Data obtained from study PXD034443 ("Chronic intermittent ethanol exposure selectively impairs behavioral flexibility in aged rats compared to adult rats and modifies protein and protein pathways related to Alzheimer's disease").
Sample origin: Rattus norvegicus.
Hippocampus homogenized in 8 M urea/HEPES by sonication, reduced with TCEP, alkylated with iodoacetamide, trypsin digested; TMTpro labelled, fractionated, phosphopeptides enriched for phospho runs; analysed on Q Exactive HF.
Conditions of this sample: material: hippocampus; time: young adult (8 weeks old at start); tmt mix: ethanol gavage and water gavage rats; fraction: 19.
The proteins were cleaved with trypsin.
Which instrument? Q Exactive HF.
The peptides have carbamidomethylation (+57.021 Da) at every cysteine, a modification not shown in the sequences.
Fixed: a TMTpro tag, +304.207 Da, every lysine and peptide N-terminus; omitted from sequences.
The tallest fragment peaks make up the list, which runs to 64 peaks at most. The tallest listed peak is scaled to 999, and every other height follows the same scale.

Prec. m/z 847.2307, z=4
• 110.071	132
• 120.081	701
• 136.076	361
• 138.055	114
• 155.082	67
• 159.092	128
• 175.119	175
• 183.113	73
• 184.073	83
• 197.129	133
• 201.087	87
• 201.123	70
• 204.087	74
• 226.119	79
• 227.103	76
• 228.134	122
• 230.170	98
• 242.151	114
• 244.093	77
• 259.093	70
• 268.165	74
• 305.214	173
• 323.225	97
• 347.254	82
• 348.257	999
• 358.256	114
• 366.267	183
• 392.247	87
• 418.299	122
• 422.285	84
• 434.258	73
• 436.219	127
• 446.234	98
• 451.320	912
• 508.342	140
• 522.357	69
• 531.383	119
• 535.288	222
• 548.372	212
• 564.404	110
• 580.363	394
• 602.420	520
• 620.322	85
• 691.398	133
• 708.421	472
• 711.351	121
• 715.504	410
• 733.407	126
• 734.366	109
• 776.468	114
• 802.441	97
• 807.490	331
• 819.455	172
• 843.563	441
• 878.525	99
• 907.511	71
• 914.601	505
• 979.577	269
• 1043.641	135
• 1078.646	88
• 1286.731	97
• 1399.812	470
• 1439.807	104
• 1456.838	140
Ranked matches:
* LLALQAEENLGM(ox)VMIFTLVTAVQEK (confidence 75%)
* LLALQAEENLGMVM(ox)IFTLVTAVQEK (confidence 25%)
From protein: RWD domain-containing protein 1 (Rwdd1, Q99ND9)
Location: 86-110
Observed mass: 3384.894 Da
Peak identities (top candidate):
120.081 → imm(F)
183.113 → int(VT-H2O)
201.087 → int(AE)
201.123 → int(VT)
228.134 → int(NL)
242.151 → int(LQ)
244.093 → int(EN)
259.093 → int(EE)
305.214 → whole tag
418.299 → b1
451.320 → y1
531.383 → b2
580.363 → y2
602.420 → b3
691.398 → y3-NH3
708.421 → y3
715.504 → b4
807.490 → y4
843.563 → b5
878.525 → y5
914.601 → b6
979.577 → y6
1043.641 → b7
1078.646 → y7
1286.731 → b9
1399.812 → b10
1439.807 → b11-NH3
1456.838 → b11